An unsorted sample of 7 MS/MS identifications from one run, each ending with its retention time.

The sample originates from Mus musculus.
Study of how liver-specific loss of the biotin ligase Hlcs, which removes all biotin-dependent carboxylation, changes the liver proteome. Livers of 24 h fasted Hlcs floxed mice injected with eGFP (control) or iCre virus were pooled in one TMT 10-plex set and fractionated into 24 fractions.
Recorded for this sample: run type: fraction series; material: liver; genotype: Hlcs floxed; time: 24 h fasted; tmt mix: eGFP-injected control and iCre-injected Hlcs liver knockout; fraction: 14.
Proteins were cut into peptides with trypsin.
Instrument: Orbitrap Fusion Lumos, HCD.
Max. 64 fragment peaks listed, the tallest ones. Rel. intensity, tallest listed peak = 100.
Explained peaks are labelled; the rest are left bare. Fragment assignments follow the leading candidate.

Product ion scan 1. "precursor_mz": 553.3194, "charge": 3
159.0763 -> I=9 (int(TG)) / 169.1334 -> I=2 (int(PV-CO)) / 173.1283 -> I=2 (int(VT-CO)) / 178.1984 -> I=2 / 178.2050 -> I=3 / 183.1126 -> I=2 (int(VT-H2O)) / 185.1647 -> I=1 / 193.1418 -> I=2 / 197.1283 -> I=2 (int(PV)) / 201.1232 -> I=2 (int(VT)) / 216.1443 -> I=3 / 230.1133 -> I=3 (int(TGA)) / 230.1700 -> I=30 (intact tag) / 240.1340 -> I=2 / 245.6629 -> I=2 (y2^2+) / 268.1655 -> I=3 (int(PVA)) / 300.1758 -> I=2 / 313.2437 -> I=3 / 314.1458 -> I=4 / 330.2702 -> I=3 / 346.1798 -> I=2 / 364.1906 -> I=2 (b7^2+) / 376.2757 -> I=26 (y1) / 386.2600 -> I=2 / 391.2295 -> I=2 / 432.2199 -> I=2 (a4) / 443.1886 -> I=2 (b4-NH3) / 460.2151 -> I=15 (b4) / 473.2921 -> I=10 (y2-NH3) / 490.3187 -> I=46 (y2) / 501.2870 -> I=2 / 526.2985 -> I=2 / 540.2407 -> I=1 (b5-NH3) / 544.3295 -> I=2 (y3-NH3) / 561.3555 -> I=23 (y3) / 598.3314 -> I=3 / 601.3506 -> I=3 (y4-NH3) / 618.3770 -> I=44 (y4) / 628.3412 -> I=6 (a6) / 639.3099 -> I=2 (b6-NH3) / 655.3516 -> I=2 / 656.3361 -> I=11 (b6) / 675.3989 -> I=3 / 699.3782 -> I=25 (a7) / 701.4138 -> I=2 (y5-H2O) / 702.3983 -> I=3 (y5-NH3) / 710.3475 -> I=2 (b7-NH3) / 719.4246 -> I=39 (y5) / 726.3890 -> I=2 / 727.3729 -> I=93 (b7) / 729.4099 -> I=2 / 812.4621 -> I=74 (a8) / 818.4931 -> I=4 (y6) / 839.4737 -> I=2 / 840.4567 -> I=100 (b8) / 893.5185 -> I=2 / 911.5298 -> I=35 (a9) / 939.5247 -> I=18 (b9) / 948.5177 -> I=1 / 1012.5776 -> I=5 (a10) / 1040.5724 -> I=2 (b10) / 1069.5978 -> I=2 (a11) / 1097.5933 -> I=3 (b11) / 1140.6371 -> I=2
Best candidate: (ac)-SSSRPVALVTGANK(tmt) - 0.99
Recorded at 44.8 min

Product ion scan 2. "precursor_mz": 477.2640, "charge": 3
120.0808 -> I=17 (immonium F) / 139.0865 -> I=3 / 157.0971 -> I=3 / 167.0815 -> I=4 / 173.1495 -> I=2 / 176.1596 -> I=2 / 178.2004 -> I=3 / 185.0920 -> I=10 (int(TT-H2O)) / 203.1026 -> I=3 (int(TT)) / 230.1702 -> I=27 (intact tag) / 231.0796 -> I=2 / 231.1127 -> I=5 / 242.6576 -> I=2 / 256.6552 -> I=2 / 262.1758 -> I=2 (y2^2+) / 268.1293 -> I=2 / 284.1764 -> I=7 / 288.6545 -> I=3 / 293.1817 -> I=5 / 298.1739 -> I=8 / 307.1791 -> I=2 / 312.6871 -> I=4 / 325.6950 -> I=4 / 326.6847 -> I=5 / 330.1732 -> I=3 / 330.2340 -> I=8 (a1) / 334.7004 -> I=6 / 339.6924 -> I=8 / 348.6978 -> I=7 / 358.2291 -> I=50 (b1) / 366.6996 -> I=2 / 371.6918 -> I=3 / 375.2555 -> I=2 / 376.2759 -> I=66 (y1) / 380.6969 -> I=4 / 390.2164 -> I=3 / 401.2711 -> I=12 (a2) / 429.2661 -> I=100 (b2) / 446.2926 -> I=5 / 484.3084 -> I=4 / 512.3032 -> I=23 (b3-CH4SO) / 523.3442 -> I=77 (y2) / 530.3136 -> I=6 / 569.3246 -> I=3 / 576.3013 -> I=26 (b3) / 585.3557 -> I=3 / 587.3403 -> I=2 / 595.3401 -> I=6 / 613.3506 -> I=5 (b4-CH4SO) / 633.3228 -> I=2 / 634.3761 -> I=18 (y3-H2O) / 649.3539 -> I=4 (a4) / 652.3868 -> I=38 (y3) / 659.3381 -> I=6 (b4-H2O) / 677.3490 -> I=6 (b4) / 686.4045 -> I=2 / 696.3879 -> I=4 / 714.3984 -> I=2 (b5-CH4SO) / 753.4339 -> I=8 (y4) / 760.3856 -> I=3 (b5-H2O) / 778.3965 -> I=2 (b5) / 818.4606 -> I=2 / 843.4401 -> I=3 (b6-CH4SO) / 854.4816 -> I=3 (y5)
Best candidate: (tmt)-QAM(ox)TTEFK(tmt) - 0.99
Recorded at 35.2 min

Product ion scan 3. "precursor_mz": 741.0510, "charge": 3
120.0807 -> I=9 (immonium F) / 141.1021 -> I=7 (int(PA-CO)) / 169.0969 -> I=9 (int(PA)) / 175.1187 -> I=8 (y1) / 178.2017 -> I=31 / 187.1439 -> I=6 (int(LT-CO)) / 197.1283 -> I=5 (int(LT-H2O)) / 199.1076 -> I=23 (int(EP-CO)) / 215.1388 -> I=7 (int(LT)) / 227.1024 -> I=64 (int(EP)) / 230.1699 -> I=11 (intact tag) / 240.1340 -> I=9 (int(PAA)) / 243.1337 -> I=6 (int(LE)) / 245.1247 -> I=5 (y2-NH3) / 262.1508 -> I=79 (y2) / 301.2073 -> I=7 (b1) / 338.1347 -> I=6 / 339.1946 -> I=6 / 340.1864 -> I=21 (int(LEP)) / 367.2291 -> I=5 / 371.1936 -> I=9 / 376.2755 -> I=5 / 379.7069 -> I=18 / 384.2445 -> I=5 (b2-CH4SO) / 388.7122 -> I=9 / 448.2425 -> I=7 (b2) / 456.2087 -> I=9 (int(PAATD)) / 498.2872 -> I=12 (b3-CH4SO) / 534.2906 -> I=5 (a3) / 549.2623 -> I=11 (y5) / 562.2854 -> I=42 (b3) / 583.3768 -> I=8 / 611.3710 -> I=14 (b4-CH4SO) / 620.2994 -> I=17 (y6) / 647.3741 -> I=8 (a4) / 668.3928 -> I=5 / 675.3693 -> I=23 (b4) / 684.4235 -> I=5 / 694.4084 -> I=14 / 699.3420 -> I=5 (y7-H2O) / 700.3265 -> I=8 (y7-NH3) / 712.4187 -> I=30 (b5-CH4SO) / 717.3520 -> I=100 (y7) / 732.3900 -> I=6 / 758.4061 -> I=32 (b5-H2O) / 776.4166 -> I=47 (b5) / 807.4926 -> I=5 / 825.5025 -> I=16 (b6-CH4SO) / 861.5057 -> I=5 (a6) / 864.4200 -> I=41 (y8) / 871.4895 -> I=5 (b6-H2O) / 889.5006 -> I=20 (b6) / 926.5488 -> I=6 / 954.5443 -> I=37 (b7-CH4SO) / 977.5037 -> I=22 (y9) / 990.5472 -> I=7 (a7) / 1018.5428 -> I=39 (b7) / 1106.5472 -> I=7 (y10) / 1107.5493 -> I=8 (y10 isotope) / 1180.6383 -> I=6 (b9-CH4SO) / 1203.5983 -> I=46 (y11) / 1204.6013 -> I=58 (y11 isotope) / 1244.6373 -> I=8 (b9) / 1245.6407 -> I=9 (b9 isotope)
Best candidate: (tmt)-AM(ox)NLTLEPEIFPAATDSR - 0.99
Recorded at 64.6 min

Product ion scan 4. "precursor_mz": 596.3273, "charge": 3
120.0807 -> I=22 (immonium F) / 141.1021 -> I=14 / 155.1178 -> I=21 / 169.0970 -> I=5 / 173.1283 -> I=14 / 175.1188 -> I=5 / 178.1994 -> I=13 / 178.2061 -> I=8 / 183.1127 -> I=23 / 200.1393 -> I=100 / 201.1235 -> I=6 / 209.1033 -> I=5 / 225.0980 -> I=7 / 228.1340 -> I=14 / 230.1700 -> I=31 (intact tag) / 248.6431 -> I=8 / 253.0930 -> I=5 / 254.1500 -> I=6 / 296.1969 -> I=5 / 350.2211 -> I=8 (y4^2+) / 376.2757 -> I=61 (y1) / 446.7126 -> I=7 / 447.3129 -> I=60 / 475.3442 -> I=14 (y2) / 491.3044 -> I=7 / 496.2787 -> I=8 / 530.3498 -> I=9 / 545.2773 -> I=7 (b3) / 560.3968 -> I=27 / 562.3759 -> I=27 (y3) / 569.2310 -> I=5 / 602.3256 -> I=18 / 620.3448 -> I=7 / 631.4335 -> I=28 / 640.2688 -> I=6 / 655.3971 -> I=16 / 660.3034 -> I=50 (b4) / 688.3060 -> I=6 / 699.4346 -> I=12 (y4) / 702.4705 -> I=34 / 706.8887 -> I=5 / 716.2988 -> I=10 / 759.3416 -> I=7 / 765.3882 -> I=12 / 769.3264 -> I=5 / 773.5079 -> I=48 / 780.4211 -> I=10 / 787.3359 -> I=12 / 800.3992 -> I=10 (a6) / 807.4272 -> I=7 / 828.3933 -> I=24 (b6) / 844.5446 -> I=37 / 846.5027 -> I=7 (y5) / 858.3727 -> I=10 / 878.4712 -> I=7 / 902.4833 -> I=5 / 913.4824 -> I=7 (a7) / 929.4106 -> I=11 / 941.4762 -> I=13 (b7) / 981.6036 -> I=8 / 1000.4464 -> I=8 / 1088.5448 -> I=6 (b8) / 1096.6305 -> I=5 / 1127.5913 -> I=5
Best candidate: (tmt)-ADEDPALFHSVK(tmt) - 0.99
Recorded at 52.6 min

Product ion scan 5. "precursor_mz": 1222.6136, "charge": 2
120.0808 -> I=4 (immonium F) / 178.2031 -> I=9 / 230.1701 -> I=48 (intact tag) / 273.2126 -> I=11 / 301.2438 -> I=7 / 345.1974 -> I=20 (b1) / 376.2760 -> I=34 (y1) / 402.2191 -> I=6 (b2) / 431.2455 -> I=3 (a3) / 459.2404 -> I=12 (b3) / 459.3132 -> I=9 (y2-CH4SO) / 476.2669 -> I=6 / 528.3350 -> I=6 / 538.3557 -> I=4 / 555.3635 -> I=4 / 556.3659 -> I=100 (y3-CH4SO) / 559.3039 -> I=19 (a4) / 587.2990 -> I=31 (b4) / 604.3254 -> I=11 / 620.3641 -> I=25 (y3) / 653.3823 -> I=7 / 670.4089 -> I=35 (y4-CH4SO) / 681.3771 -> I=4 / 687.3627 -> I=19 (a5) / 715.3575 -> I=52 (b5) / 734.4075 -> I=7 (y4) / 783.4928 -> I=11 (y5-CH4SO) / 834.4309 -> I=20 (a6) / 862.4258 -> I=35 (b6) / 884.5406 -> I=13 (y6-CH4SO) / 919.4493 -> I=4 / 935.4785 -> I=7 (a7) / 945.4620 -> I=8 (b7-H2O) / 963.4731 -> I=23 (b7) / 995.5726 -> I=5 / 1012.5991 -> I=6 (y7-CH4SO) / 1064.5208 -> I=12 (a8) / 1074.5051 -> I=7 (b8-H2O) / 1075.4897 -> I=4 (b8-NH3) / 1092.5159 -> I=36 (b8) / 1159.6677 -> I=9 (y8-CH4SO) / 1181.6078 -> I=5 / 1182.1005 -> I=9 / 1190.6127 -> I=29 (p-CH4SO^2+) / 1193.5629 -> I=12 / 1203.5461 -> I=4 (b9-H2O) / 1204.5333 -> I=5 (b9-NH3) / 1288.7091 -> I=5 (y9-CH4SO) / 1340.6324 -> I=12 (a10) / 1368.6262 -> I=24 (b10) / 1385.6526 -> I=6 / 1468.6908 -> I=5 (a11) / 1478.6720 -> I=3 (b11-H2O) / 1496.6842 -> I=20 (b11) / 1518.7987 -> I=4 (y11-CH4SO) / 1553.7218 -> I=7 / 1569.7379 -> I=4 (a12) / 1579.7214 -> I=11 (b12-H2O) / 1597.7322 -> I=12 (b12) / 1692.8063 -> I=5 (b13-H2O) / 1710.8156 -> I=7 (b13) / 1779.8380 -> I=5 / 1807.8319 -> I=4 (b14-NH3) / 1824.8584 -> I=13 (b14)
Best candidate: (tmt)-DGGQQFTEEFQTLNPM(ox)K(tmt) - 0.99
Recorded at 61.6 min

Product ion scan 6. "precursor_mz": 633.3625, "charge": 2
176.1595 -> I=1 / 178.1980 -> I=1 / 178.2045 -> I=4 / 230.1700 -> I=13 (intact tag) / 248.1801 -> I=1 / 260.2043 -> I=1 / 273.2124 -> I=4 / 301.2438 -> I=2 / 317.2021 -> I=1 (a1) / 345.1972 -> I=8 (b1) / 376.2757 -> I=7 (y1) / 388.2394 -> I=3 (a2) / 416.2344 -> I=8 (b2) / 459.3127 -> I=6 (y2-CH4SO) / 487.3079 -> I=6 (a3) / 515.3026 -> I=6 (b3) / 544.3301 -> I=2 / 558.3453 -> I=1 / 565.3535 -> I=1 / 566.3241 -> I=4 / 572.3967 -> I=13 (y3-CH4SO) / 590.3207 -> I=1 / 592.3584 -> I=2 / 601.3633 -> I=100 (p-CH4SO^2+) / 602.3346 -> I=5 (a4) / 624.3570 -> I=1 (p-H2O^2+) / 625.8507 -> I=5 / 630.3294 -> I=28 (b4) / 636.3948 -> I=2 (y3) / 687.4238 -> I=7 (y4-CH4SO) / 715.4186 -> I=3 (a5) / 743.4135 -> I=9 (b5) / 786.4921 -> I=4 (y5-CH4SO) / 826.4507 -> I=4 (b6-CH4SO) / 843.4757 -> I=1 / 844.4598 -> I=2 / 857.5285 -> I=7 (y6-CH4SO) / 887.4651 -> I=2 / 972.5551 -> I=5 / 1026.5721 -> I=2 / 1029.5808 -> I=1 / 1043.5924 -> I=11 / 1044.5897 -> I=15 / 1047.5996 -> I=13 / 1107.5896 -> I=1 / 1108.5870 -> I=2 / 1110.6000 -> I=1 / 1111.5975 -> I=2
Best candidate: (tmt)-DAVDLM(ox)K(tmt) - 0.99
Recorded at 43.4 min

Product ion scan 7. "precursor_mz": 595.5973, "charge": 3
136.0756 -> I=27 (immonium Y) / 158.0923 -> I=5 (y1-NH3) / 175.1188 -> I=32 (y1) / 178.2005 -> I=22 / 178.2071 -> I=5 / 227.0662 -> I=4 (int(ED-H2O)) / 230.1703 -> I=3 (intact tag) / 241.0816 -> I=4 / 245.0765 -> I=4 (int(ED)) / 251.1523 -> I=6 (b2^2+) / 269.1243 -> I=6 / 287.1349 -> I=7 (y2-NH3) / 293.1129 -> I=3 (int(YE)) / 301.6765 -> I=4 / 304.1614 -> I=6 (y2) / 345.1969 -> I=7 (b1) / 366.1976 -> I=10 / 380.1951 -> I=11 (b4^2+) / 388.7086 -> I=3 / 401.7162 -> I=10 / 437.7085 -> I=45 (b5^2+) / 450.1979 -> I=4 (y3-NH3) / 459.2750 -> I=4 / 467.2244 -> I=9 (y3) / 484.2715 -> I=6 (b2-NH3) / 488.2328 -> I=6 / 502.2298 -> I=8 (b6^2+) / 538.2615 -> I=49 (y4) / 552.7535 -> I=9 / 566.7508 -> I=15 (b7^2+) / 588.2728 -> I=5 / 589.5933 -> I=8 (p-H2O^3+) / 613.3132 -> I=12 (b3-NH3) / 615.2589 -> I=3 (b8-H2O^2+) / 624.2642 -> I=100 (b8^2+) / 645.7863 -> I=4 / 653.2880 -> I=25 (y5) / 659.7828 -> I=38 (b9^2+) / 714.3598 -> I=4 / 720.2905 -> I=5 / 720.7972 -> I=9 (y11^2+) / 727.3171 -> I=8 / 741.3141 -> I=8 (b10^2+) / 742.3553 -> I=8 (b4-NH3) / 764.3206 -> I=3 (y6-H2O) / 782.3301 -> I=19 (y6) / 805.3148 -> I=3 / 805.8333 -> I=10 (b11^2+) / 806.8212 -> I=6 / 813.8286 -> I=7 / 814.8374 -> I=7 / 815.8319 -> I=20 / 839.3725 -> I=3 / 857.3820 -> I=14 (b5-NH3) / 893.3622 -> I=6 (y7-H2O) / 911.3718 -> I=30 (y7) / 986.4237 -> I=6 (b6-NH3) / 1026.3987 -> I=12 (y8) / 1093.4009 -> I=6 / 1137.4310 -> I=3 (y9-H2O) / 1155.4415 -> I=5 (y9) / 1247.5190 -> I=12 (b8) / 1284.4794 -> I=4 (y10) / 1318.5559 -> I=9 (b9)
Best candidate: (tmt)-DREEDEEDAYER - 0.99
Recorded at 24.2 min